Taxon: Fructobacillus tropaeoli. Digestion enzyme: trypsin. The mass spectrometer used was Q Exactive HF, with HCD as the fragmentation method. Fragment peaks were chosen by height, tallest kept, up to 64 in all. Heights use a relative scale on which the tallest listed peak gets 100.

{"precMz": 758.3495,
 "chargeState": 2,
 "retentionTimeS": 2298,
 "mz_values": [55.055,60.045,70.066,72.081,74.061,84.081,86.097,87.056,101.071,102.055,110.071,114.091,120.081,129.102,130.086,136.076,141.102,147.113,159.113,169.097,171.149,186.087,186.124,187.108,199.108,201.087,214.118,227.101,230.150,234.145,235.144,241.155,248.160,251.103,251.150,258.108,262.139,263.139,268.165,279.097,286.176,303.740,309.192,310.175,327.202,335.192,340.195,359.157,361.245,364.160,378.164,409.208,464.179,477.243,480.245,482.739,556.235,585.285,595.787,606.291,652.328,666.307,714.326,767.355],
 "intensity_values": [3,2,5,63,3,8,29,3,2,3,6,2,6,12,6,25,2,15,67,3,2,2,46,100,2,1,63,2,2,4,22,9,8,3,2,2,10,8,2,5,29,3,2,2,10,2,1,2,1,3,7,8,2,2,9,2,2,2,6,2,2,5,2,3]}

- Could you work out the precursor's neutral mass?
  1514.684 Da, the result of (m/z minus 1.00728) times 2.

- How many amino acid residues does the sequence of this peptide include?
  14 amino acid residues.

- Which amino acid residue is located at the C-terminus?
  That is lysine (K).

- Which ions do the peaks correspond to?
  147.113 y1 +K, 262.139 y2 +D, 409.208 y3 +F, 480.245 y4 +A, 666.307 y6 +GE, 767.355 y7 +T, 187.108 b2 +SV, 286.176 b3 +V, 129.102 y1-H2O, 130.086 y1-NH3, 169.097 b2-H2O, 268.165 b3-H2O, 60.045 a1, 159.113 a2, 186.087 int. GQ, 201.087 int. EA, 235.144 int. VY-CO, 251.103 int. YD-CO, 258.108 int. GEA, 263.139 int. VY, 279.097 int. YD, 359.157 int. TGEA, 378.164 int. VYD, 464.179 int. YDGQ, 72.081 imm(V), 74.061 imm(T), 84.081 imm(K-NH3), 101.071 imm(Q), 102.055 imm(E), 120.081 imm(F), 136.076 imm(Y)

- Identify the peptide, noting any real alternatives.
  SVVYDGQTGEAFDK [0.99]
Probably co-isolated: NVIPEHLESYTSK (2+, m/z 758.89): 214.118 b2, 234.145 y2, 327.202 b3, 335.192 y3, 585.285 y5, 714.326 y6